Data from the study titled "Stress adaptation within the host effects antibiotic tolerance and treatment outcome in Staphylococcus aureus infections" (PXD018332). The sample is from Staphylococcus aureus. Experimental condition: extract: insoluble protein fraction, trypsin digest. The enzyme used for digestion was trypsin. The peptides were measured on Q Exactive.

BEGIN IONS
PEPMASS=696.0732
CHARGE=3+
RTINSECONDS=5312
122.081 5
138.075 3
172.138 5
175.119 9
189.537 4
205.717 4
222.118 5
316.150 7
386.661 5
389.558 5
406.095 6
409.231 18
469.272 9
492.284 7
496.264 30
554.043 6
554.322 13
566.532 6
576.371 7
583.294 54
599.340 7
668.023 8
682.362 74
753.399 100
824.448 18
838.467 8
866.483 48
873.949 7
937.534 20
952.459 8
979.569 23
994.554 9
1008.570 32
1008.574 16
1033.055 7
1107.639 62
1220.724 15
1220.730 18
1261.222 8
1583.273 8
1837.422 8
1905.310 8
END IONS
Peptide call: IGPLQISDIAVLIAVSSPHR [0.99]
Modified residues: none; Elemental formula: C94H160N26O27; Calculated mass: 2085.1946 Da; Matched intensity: 69%; Cleavages seen: 11 of 19; Protein: Molybdopterin synthase catalytic subunit (moaE, P65400); Protein positions: 82-101; Measured neutral mass: 2085.198 Da; Order taken from the database: I1-D8, P18-H19
Fragment assignments: y1 (175.119), int. ISD (316.150), y3 (409.231), b5-NH3 (492.284), y4 (496.264), y5 (583.294), y6 (682.362), y7 (753.399), b8 (824.448), y8 (866.483), b9 (937.534), y9 (979.569), b10 (1008.574), b11 (1107.639), b12 (1220.724)